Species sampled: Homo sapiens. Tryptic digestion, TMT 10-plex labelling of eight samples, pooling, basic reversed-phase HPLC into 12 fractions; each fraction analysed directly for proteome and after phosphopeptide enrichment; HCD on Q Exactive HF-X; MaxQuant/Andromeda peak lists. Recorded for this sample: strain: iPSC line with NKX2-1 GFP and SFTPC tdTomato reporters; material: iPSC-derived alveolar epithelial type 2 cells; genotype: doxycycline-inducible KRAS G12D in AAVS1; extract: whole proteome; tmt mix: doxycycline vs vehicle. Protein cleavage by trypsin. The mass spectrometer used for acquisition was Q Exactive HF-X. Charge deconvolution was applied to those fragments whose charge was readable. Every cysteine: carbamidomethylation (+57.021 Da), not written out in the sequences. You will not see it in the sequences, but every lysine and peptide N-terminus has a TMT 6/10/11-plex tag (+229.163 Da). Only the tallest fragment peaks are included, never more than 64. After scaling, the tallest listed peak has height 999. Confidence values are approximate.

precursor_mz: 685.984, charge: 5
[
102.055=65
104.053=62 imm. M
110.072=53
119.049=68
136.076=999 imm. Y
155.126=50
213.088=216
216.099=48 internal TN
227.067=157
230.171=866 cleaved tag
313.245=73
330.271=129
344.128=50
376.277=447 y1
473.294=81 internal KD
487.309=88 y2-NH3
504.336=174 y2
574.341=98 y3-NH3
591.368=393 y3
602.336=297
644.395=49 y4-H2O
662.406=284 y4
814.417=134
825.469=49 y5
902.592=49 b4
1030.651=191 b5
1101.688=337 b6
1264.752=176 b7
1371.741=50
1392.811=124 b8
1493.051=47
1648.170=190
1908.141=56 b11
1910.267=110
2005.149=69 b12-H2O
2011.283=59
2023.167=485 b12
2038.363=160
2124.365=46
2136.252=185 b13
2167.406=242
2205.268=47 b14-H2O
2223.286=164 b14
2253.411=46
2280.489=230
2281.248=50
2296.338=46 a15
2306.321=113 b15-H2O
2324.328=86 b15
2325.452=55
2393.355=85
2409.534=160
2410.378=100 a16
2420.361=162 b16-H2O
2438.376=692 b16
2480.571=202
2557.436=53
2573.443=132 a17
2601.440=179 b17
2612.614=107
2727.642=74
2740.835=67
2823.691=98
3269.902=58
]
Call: IMKAQAYQTGKDISTNYYASQK
ID confidence: 0.99
Mods: only the fixed ones
Theoretical neutral mass: 3424.8836 Da
Explained intensity: 67%
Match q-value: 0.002
Source protein: Endoplasmin (HSP90B1, P14625)
Order not shown by the fragments: I1-A4, T9-K11